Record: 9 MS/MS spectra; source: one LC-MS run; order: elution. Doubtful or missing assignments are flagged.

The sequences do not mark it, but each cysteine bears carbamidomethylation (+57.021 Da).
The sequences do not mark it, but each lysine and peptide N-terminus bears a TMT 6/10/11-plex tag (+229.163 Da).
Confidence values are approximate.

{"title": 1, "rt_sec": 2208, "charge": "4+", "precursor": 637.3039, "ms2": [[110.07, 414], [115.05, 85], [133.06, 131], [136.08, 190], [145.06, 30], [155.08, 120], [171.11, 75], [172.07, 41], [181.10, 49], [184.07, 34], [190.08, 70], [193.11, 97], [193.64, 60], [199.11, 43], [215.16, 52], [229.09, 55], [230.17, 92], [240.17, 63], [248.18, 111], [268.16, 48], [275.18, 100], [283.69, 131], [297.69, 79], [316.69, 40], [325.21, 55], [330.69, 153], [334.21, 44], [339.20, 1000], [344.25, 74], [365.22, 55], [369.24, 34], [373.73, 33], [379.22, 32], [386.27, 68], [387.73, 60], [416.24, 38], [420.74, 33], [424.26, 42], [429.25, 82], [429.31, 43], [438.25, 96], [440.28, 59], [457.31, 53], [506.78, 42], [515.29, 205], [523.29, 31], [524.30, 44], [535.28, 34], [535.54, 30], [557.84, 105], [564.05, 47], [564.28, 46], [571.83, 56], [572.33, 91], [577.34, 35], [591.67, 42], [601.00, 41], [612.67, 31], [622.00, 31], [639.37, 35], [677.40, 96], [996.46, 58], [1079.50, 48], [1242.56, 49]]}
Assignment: RAHT[Phospho]PTPGIYM[Oxidation]GRPTHSGGGGGG (moderate)
Explained peaks: 110.07: imm(H), 115.05: y2-H2O, 133.06: y2, 136.08: imm(Y), 145.06: internal SG, 155.08: internal PG, 171.11: internal GI, 172.07: y3-H2O, 181.10: internal PT-H2O, 190.08: y3, 193.64: b1 2+, 199.11: internal PT, 229.09: y4-H2O, 230.17: intact tag, 268.16: internal PGI, 297.69: b3 2+, 339.20: b4-H3PO4 2+, 386.27: b1, 387.73: b5-H3PO4 2+, 429.31: a2, 438.25: b6-H3PO4 2+, 440.28: b2-NH3, 457.31: b2, 515.29: b8-H3PO4 2+, 564.28: b8 2+, 571.83: b9-H3PO4 2+, 577.34: b3-NH3, 677.40: b4-H3PO4, 996.46: y12, 1079.50: y13-CH4SO, 1242.56: y14-CH4SO

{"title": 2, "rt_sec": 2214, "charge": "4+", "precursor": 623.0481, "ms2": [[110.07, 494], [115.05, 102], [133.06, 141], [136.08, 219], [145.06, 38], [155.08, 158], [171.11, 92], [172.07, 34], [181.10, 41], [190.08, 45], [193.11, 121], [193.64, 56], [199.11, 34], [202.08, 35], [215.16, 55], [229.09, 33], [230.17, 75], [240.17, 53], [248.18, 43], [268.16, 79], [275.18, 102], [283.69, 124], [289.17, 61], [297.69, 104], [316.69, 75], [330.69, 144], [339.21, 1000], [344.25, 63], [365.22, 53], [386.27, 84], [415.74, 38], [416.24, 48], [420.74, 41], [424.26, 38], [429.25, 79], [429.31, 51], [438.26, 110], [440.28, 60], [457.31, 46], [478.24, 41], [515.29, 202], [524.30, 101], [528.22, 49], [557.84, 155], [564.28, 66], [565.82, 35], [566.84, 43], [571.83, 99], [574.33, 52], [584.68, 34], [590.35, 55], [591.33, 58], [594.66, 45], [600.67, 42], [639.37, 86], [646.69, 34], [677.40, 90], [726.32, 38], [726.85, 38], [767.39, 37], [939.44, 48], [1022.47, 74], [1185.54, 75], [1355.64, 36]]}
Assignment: RAHT[Phospho]PTPGIYM[Oxidation]GRPTHSGGGGG (strong)
Precursor mass error: -0.0 ppm | Intensity explained: 68% | Protein's organism: Homo sapiens
Explained peaks: 110.07: imm(H), 115.05: y2-H2O, 133.06: y2, 136.08: imm(Y), 145.06: internal SG, 155.08: internal PG, 171.11: internal GI, 172.07: y3-H2O, 181.10: internal PT-H2O, 190.08: y3, 193.64: b1 2+, 199.11: internal PT, 202.08: internal SGG, 229.09: y4-H2O, 230.17: intact tag, 268.16: internal PGI, 289.17: b3-NH3 2+, 297.69: b3 2+, 339.21: b4-H3PO4 2+, 386.27: b1, 429.31: a2, 438.26: b6-H3PO4 2+, 440.28: b2-NH3, 457.31: b2, 478.24: b6-H2O 2+, 515.29: b8-H3PO4 2+, 528.22: y7, 564.28: b8 2+, 571.83: b9-H3PO4 2+, 677.40: b4-H3PO4, 726.32: y9, 939.44: y11, 1022.47: y12-CH4SO, 1185.54: y13-CH4SO, 1355.64: y15-CH4SO

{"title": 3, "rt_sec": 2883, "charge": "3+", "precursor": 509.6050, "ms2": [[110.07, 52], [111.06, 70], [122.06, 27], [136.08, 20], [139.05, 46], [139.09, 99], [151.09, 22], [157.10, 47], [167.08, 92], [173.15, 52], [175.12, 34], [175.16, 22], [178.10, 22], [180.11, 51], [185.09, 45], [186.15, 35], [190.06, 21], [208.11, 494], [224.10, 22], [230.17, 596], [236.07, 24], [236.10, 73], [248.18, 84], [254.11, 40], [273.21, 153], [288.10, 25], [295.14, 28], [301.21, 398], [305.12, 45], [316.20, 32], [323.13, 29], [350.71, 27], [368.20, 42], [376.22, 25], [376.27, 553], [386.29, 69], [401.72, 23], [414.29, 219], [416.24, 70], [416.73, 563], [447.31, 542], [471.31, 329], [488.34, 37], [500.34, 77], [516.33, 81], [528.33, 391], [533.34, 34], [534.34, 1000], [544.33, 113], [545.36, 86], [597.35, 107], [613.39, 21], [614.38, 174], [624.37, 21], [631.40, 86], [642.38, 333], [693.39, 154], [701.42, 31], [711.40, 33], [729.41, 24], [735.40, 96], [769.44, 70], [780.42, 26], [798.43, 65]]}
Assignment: ALGGNSS[Phospho]PSAK (very strong)
Precursor mass error: +1.6 ppm | Intensity explained: 65% | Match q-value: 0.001 | Protein's organism: Homo sapiens
Explained peaks: 157.10: internal PS-CO, 167.08: internal PS-H2O, 185.09: internal PS, 230.17: intact tag, 273.21: a1, 301.21: b1, 316.20: y4 2+, 350.71: y5-H3PO4 2+, 376.27: y1, 386.29: a2, 414.29: b2, 447.31: y2, 471.31: b3, 500.34: a4, 516.33: y3-H2O, 528.33: b4, 534.34: y3, 613.39: y4-H2O, 614.38: a5, 624.37: b5-H2O, 631.40: y4, 642.38: b5, 701.42: a6, 711.40: b6-H2O, 729.41: b6, 798.43: b7-H3PO4

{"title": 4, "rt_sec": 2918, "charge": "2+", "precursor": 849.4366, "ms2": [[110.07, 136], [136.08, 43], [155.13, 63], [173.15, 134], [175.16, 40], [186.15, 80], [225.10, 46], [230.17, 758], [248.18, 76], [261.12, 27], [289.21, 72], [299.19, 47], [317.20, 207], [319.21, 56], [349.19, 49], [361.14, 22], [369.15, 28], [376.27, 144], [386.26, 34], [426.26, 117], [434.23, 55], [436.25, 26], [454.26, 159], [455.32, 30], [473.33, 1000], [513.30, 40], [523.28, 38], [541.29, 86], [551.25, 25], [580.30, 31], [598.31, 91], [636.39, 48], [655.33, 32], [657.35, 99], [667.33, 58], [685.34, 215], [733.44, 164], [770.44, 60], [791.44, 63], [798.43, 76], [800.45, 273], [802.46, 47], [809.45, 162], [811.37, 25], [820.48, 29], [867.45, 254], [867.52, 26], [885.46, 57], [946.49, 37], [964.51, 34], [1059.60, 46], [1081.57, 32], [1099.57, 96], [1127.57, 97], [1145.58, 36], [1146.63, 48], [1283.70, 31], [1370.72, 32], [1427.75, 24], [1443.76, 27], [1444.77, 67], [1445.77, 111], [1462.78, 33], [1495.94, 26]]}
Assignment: SHSGSIS[Phospho]PYPK (very strong)
Precursor mass error: -0.3 ppm | Intensity explained: 75% | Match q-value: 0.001 | Protein's organism: Homo sapiens
Explained peaks: 110.07: imm(H), 136.08: imm(Y), 225.10: internal HS, 230.17: intact tag, 261.12: internal PY, 289.21: a1, 317.20: b1, 369.15: internal HSGS, 376.27: y1, 426.26: a2, 434.23: b7-H3PO4 2+, 436.25: b2-H2O, 454.26: b2, 455.32: y2-H2O, 473.33: y2, 513.30: a3, 523.28: b3-H2O, 541.29: b3, 580.30: b4-H2O, 598.31: b4, 636.39: y3, 657.35: a5, 667.33: b5-H2O, 685.34: b5, 733.44: y4, 770.44: a6, 798.43: b6, 800.45: parent-H3PO4 2+, 802.46: y5-H3PO4, 867.45: b7-H3PO4, 964.51: b8-H3PO4, 1059.60: y8-H3PO4, 1127.57: b9-H3PO4, 1146.63: y9-H3PO4, 1283.70: y10-H3PO4

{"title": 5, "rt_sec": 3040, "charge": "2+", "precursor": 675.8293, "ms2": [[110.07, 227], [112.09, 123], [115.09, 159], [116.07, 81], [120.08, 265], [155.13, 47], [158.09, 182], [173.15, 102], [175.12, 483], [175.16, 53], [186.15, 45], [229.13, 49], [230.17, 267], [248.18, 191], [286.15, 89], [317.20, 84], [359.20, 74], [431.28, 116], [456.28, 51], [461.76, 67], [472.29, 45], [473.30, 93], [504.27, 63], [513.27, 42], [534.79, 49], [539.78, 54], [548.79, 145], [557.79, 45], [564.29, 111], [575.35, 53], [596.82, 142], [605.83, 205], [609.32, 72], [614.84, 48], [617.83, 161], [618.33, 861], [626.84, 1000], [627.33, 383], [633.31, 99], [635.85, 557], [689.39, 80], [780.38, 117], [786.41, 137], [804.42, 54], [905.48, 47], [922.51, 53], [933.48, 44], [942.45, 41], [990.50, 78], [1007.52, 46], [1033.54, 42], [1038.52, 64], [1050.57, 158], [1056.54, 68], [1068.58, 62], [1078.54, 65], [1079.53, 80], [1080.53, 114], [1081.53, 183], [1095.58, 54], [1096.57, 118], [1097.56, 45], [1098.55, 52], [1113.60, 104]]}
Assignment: SRFS[Phospho]GGFGAR (strong)
Precursor mass error: -0.3 ppm | Intensity explained: 37% | Protein's organism: Homo sapiens
Explained peaks: 112.09: imm(R-NH3), 120.08: imm(F), 158.09: y1-NH3, 175.12: y1, 229.13: y2-NH3, 230.17: intact tag, 286.15: y3-NH3, 317.20: b1, 456.28: b2-NH3, 473.30: b2, 504.27: b8-H3PO4 2+, 539.78: b9-H3PO4 2+, 564.29: y6, 626.84: parent-H3PO4 2+, 633.31: y7-H3PO4, 689.39: b4-H3PO4, 780.38: y8-H3PO4, 1007.52: b8-H3PO4, 1078.54: b9-H3PO4

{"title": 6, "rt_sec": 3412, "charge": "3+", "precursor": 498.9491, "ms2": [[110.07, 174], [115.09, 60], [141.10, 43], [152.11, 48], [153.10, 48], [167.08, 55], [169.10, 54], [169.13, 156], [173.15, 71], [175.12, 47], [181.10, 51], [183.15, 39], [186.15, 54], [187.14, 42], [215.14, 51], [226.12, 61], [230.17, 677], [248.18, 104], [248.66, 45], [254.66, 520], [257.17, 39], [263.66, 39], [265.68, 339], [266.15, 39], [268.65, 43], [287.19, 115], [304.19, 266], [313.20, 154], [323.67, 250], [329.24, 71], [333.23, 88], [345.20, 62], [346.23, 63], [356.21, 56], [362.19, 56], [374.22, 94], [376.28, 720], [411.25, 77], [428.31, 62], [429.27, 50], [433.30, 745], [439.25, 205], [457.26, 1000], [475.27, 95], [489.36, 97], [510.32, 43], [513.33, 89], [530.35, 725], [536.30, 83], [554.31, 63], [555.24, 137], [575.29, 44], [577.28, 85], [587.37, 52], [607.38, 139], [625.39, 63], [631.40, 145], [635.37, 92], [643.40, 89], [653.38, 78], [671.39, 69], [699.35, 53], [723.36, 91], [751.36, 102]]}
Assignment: GST[Phospho]PVLTPGK (strong); else GS[Phospho]TPVLTPGK (very weak)
Same sequence; the site is what is uncertain.
Precursor mass error: -0.4 ppm | Intensity explained: 55% | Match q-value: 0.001 | Protein's organism: Homo sapiens
Explained peaks for the leading candidate: 187.14: internal LT-CO, 215.14: internal LT, 230.17: intact tag, 265.68: y3 2+, 287.19: b1, 346.23: a2, 356.21: b2-H2O, 374.22: b2, 376.28: y1, 433.30: y2, 457.26: b3-H3PO4, 530.35: y3, 554.31: b4-H3PO4, 555.24: b3, 631.40: y4, 653.38: b5-H3PO4, 723.36: a5, 751.36: b5

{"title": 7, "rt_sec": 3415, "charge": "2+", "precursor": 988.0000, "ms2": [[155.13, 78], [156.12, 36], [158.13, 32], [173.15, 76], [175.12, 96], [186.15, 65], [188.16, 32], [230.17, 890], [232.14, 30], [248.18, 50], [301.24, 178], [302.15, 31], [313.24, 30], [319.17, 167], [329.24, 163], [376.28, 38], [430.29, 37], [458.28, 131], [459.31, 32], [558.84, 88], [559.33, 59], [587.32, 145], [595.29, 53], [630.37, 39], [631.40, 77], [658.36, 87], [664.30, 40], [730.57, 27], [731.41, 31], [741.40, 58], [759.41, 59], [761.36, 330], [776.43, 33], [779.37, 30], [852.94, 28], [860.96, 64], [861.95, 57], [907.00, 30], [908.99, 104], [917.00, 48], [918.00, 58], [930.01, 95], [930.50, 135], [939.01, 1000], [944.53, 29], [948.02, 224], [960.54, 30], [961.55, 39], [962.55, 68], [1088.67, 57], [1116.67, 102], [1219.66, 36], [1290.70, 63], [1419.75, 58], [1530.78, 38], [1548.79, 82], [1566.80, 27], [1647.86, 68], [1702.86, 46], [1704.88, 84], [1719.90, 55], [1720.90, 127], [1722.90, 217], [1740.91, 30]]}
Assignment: VEQ[Deamidated]AT[Phospho]KPSFESGR (strong)
Precursor mass error: -0.5 ppm | Intensity explained: 59% | Protein's organism: Homo sapiens
Explained peaks: 175.12: y1, 230.17: intact tag, 232.14: y2, 301.24: a1, 302.15: y3-NH3, 319.17: y3, 329.24: b1, 430.29: a2, 458.28: b2, 559.33: a3, 587.32: b3, 595.29: y5, 630.37: a4, 658.36: b4, 664.30: y6-H2O, 741.40: b5-H3PO4, 761.36: y7-H2O, 779.37: y7, 939.01: parent-H3PO4 2+, 1219.66: y9-H3PO4, 1290.70: y10-H3PO4, 1419.75: y11-H3PO4, 1548.79: y12-H3PO4

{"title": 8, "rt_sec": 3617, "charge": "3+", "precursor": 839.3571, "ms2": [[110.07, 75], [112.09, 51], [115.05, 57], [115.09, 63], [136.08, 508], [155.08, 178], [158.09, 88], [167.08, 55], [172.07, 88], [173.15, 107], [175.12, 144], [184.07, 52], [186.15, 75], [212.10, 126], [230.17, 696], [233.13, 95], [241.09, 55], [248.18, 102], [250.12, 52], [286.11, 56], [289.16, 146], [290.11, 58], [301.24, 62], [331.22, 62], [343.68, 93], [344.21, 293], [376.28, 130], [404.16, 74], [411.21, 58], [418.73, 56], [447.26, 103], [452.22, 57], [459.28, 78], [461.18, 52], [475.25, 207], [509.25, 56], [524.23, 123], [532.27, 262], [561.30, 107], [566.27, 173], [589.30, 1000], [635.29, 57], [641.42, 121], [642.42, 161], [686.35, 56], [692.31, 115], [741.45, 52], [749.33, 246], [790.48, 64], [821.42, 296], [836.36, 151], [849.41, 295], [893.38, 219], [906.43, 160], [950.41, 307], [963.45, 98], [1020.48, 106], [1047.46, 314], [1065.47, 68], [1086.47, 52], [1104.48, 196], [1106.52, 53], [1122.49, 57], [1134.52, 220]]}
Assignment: NM[Oxidation]GGPYGGGNYGPGGSGGS[Phospho]GGYGGR with an M+1 precursor (strong)
Intensity explained: 45% | Protein's organism: Homo sapiens
Explained peaks: 112.09: imm(R-NH3), 136.08: imm(Y), 158.09: y1-NH3, 172.07: internal GGG, 175.12: y1, 212.10: internal GGP, 230.17: intact tag, 286.11: internal GGGN, 289.16: y3, 344.21: b1, 452.22: y4, 509.25: y5, 524.23: y13-H3PO4 2+, 566.27: y6, 635.29: y7-H3PO4, 692.31: y8-H3PO4, 749.33: y9-H3PO4, 836.36: y10-H3PO4, 893.38: y11-H3PO4, 950.41: y12-H3PO4, 1047.46: y13-H3PO4, 1104.48: y14-H3PO4

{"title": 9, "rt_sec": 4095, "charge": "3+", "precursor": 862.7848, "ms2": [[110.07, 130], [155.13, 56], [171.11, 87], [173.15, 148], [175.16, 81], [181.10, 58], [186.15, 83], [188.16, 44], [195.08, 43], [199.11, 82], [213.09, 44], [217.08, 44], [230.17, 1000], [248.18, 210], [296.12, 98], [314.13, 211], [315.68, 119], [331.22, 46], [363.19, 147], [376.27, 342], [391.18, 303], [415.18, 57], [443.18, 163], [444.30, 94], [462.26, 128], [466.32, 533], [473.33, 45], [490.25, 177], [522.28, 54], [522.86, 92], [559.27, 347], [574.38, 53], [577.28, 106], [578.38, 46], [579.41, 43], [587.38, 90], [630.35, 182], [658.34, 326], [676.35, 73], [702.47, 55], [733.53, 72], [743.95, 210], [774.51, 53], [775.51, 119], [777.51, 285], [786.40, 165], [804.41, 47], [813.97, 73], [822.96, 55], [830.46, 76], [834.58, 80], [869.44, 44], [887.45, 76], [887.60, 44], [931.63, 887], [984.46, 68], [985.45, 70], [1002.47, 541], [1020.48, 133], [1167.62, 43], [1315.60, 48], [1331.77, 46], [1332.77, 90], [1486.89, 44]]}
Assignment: CVSVQ[Deamidated]T[Phospho]DPTDEIPTKK (strong)
Precursor mass error: +2.2 ppm | Intensity explained: 50% | Protein's organism: Homo sapiens
Explained peaks: 230.17: intact tag, 296.12: internal DPT-H2O, 314.13: internal DPT, 376.27: y1, 443.18: internal PTDE, 466.32: y4 2+, 522.86: y5 2+, 578.38: y6-H2O 2+, 587.38: y6 2+, 733.53: y2, 743.95: y9 2+, 786.40: b5-H2O, 804.41: b5, 834.58: y3, 887.45: b6-H3PO4, 931.63: y4, 1002.47: b7-H3PO4, 1315.60: b10-H3PO4, 1486.89: y9

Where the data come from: Sample source (organism): Homo sapiens. Four biliary tract cancer cell lines were treated with the LAT1-specific inhibitor JPH203 to examine changes in protein expression and phosphorylation signalling. Treated and control samples of each cell line were labelled with tandem mass tags and analysed as whole proteome and as IMAC-enriched phosphoproteome, each labelled set split into several fractions. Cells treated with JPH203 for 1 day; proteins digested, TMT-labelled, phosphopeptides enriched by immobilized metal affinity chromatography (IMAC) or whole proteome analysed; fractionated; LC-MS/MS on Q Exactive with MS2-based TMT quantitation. Sample details: strain: HuCCT1; material: biliary tract cancer cells; extract: IMAC phosphopeptide enrichment. Cleavage enzyme: trypsin. Instrument | Q Exactive.